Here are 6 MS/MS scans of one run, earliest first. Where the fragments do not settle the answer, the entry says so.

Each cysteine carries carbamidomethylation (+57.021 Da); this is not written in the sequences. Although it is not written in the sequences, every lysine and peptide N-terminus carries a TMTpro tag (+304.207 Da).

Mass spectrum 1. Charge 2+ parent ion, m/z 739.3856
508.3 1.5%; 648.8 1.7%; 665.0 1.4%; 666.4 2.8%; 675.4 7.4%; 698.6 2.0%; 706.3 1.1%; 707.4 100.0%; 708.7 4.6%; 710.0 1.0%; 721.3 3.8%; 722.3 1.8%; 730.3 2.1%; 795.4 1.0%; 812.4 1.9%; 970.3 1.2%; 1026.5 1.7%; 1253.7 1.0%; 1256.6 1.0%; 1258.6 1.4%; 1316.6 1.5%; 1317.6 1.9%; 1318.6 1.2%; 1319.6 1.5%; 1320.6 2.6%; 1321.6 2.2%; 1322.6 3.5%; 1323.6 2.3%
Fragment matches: y2 +GK (508.3), y4 +GT (666.4), b4 (812.4), p-H2O^2 (730.3)
Proposed peptide: M[Oxidation]CAEGTGK [more likely than not]

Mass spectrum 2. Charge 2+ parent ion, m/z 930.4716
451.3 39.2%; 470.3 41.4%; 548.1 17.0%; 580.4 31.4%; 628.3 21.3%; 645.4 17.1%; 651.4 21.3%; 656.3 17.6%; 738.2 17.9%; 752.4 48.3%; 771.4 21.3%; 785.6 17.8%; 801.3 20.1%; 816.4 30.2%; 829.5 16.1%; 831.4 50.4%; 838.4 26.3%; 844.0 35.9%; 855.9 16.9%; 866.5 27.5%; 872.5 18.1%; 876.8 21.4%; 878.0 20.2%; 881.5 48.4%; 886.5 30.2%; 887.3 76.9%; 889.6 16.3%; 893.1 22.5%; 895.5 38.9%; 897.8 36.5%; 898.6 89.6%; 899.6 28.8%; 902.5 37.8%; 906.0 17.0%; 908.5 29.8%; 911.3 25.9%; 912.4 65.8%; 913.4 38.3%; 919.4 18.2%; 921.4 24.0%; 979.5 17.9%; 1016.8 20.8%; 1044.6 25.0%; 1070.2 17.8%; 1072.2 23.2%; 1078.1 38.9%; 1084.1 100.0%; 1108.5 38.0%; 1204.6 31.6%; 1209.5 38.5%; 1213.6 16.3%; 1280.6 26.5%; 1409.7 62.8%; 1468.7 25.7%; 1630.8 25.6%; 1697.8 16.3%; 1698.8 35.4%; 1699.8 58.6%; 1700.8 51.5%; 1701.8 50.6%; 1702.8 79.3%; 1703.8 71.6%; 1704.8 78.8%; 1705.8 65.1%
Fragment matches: y1 +K (451.3), y2 +E (580.4), y3 +A (651.4), y4 +T (752.4), y5 +E (881.5), y6 +Y (1044.6), y7 +C (1204.6), y9 +TY (1468.7), b3 +STY (656.3), b4 +C (816.4), b5 +Y (979.5), b6 +E (1108.5), b7 +T (1209.5), b8 +A (1280.6), b9 +E (1409.7), a3 (628.3), p-H2O^2 (921.4)
Proposed peptide: STYCYETAEK [almost certain]
Precursor error: +1.0 ppm
Explained intensity: 24%

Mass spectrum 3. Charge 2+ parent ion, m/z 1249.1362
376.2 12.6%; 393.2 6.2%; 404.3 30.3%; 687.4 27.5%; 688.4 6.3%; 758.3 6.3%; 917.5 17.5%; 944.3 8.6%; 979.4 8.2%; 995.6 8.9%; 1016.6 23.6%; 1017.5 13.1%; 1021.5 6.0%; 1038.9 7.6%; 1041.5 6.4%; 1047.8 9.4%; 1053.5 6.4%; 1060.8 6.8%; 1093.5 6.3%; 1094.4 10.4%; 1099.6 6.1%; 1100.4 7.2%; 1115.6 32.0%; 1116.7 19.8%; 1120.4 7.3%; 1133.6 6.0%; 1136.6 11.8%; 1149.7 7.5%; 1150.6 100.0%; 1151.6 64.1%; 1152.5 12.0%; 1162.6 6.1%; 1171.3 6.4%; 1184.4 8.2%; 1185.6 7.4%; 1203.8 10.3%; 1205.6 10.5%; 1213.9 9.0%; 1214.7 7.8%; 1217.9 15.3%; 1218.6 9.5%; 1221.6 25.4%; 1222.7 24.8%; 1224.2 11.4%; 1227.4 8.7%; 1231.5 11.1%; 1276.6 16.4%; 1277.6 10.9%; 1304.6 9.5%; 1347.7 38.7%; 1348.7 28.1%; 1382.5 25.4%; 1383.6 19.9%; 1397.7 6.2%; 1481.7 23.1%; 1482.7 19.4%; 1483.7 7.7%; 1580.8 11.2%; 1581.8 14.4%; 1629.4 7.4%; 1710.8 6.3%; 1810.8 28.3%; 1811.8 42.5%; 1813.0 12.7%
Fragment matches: no assignments
Proposed peptide: no reliable match

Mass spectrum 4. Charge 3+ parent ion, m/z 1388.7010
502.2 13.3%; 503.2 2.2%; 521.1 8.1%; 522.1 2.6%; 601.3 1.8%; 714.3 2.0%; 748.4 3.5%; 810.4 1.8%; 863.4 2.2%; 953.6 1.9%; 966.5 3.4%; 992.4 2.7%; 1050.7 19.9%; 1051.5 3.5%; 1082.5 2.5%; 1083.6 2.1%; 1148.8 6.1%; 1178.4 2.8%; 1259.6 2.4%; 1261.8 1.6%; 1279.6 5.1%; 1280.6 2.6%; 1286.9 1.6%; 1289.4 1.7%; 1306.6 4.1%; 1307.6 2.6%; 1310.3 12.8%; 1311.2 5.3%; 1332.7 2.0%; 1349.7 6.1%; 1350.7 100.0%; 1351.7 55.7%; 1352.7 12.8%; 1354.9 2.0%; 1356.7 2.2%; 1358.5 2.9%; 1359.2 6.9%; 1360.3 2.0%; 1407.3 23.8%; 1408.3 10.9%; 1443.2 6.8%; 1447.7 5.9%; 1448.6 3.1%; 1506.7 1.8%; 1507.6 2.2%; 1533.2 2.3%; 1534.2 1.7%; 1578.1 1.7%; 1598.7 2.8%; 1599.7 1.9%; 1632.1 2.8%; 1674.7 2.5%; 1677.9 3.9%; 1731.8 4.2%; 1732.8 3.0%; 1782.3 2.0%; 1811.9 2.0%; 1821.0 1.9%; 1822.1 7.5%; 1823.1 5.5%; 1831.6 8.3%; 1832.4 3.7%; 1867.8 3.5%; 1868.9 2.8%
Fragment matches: y4 (502.2), y5 +V (601.3), y6 +F (748.4), y7 +D (863.4), y8 +E (992.4), y10 +SV (1178.4), y11 +Q (1306.6), y13 +TV (1506.7), y15 +PA (1674.7), y16 +G (1731.8), y18^2 +AE (966.5), y20^2 +PA (1050.7), y22^2 +PV (1148.8), y25^2 +PPE (1310.3), y26^2 +P (1358.5), y27^2 +P (1407.3), y28^2 +A (1443.2), b10 (1279.6), b11 +A (1350.7), b12 +P (1447.7), b34^2 (1831.6), y26-H2O^2 (1349.7), y4 13C (503.2), b10 13C (1280.6), y11 13C (1307.6), b11 13C (1351.7), b12 13C (1448.6), y16 13C (1732.8)
Proposed peptide: LFGTSPATEAAPPPPEPVPAAEGPATVQSVEDFVPDDR as its M+1 isotope [almost certain]
Explained intensity: 71%

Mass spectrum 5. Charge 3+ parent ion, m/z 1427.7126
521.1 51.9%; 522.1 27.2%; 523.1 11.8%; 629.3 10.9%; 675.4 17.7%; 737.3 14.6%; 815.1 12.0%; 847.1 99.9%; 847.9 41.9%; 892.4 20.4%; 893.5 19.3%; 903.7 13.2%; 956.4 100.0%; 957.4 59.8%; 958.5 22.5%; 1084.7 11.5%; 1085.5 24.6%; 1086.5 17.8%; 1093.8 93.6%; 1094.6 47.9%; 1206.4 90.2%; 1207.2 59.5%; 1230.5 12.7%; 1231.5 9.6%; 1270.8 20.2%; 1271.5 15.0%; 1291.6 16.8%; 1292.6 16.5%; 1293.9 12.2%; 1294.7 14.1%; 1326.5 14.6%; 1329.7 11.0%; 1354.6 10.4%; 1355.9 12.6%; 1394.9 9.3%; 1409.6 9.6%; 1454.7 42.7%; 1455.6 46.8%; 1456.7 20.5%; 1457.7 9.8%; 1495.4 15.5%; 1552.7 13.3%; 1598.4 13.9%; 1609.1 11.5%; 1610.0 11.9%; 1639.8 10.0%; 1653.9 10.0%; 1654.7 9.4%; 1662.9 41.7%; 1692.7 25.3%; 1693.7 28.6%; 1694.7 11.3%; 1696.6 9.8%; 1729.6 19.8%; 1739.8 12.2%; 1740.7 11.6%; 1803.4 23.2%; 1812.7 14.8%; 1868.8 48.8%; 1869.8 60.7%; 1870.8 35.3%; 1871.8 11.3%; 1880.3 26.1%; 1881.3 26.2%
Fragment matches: y5 (629.3), y8 +PET (956.4), y9 +E (1085.5), y12 +GAL (1326.5), y16 (1692.7), y16^2 (847.1), y21^2 (1093.8), y23^2 +PQ (1206.4), y24^2 +E (1270.8), y30^2 (1609.1), b4 (675.4), b10 (1291.6), b11 +Y (1454.7), b14 +PST (1739.8), b15 +E (1868.8), y8 13C (957.4), y9 13C (1086.5), b10 13C (1292.6), b11 13C (1455.6), y16 13C (1693.7), b14 13C (1740.7), b15 13C (1869.8)
Proposed peptide: GLAEPGSFLDYPSTEPQPGPELPPGDGALEPETPM[Oxidation]LPR as its M+2 isotope [less likely]; else GLAEPGSFLDYPSTEPQ[Deamidated]PGPELPPGDGALEPETPM[Oxidation]LPR as its M+1 isotope [less likely]; else GLAEPGSFLDYPSTEPQPGPELPPGDGALEPETPMLP[Oxidation]R as its M+2 isotope [less likely]; else GLAEPGSFLDYPSTEPQPGPELPPGDGALEPETP[Oxidation]MLPR as its M+2 isotope [less likely]

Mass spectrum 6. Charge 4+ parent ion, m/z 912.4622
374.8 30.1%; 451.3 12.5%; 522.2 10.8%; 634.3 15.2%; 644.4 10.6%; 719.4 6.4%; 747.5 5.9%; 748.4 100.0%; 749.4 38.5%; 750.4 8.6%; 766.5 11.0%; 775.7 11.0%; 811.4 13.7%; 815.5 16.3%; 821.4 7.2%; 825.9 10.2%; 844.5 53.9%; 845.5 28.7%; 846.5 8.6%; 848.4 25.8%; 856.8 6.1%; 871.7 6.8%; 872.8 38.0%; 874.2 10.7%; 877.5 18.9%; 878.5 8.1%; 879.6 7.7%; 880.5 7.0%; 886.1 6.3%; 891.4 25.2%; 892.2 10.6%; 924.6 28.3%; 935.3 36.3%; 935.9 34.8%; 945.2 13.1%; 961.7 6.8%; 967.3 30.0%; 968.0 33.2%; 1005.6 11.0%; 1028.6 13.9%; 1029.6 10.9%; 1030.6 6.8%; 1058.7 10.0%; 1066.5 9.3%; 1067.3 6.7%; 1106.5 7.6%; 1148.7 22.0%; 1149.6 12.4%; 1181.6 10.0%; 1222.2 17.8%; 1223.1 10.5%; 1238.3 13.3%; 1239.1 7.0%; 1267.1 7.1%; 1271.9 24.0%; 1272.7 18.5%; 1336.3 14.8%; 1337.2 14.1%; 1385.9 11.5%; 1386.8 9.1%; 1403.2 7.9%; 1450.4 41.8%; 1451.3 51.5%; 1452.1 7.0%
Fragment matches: y1 +K (451.3), y2 +A (522.2), y4 +PE (748.4), y4^2 (374.8), y5 +E (877.5), y14^2 (945.2), y17^2 +GGL (1058.7), y20^2 +PDF (1238.3), y21^2 +G (1267.1), b3 +SLE (634.3), b5 +PL (844.5), b7 +PS (1028.6), b12^2 (766.5), b20^2 (1148.7), b21^2 +F (1222.2), b22^2 +V (1271.9), b23^2 +E (1336.3), b24^2 +V (1385.9), b25^2 +E (1450.4), y14-H2O^2 (935.9), y4 13C (749.4), b5 13C (845.5), y5 13C (878.5), b7 13C (1029.6)
Proposed peptide: SLEPLPSSGPDFGGLGEEAEFVEVEPEAK with a sodium ion in place of a proton (+21.982 Da); the site is not settled [about even]

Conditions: Derived from Homo sapiens. Retina punches were lysed in SDS/TEAB by bead beating and sonication, then S-Trap trypsin digested and TMTpro 16-plex labelled. The mixture was split into 20 online high-pH fractions, then run on low-pH 140-min RP LC on an Orbitrap Eclipse with SPS-MS3. Experimental condition: material: retina (macular punch inferior to fovea); mixed in multiplex: post-mortem interval 12 h and 18 h, 7 donors; fraction: high pH fraction 21% acetonitrile. Digest: trypsin. Recorded with CID fragmentation (instrument: Orbitrap Eclipse). Fragments were measured at unit resolution, so match them within 0.5 m/z.